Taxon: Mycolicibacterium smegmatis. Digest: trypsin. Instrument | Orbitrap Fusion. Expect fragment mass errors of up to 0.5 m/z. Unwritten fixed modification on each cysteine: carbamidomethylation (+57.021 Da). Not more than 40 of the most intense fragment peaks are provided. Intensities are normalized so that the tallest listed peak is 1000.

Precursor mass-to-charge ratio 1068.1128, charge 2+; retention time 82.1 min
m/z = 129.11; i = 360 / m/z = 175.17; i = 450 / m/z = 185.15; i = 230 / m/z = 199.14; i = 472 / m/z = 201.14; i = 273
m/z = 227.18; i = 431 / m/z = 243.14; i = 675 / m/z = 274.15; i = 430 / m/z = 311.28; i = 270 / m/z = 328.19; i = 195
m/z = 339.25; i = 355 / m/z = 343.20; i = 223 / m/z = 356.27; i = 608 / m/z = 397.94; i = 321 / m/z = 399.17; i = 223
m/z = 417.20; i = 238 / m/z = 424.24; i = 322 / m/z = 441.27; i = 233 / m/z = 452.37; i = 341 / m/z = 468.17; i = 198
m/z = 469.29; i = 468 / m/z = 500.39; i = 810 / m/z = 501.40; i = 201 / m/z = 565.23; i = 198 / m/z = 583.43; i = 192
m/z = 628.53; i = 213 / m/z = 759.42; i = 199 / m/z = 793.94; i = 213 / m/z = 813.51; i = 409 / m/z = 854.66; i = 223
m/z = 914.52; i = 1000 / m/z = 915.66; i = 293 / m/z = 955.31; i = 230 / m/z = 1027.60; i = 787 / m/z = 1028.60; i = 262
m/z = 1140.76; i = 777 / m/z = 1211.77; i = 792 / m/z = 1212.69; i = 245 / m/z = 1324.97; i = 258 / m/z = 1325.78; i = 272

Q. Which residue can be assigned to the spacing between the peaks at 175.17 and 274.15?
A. For a gap of 98.98, the match is valine (V), with residue mass 99.07.

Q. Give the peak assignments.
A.
| m/z | ion |
|---|---|
| 175.17 | y(1)+ |
| 199.14 | a(2)+ |
| 227.18 | b(2)+ |
| 274.15 | y(2)+ |
| 441.27 | a(5)+ |
| 452.37 | b(5)-NH3+ |
| 469.29 | b(5)+ |
| 500.39 | y(4)+ |
| 501.40 | y(4)+ isotope |
| 565.23 | b(6)-NH3+ |
| 628.53 | y(5)+ |
| 813.51 | y(7)+ |
| 914.52 | y(8)+ |
| 915.66 | y(8)+ isotope |
| 955.31 | y(18)++ |
| 1027.60 | y(9)+ |
| 1028.60 | y(9)+ isotope |
| 1140.76 | y(10)+ |
| 1211.77 | y(11)+ |
| 1212.69 | y(11)+ isotope |
| 1324.97 | y(12)+ |

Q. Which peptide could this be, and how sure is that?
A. LINGAINDLALITGQKPEVR
Confidence in the match: 0.99

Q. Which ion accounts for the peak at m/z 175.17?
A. Ion y(1)+ is the peak at m/z 175.17: the last residue (R), charge 1+.

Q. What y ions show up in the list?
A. y1, y2, y4, y5, y7, y8, y9, y10, y11, y12 and y18.

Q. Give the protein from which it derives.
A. Large ribosomal subunit protein uL5 (rplE, A0QSG1), residues 56 to 75.

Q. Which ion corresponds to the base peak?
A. The peak at m/z 914.52 comes from y(8)+, that is, the last 8 residues (TGQKPEVR), charge 1+.